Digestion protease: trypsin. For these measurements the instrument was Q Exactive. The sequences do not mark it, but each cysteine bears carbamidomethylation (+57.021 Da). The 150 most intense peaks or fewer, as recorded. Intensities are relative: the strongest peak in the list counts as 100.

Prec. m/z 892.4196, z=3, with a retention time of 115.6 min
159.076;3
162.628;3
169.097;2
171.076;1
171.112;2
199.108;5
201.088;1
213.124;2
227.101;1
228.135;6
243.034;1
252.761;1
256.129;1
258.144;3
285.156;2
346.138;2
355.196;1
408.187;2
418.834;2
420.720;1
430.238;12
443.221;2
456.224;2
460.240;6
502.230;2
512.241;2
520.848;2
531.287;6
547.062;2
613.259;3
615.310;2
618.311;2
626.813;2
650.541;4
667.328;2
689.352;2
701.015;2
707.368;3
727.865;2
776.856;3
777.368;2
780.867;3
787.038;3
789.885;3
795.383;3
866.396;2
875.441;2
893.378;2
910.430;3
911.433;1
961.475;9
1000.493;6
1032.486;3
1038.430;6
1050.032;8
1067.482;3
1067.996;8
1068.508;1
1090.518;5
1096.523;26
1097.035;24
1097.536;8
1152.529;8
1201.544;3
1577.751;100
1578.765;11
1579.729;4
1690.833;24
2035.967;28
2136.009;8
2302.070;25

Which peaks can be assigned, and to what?
159.076 b2, 171.112 internal AV, 199.108 internal TP, 228.135 internal VQ, 256.129 internal PTG, 258.144 b3, 285.156 internal VQG, 430.238 y4, 443.221 b5, 531.287 y5, 667.328 y12^2, 780.867 y14-NH3^2, 910.430 y16^2, 961.475 y9, 1000.493 b10-H3PO4, 1067.482 y18^2, 1090.518 y10, 1096.523 y20-H3PO4^2, 1577.751 y14, 1578.765 y14 M+1, 1690.833 y15, 2035.967 y18-H3PO4

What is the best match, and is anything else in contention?
SAVQGVS[Phospho]FEIPFDKESTNQTPTGR
ID confidence: high
Other contenders: none in contention

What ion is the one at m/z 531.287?
m/z 531.287 is assigned as y5, that is, the last 5 residues (TPTGR), charge 1+.

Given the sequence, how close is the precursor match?
The computed m/z is 892.4165; the error is therefore +3.5 ppm.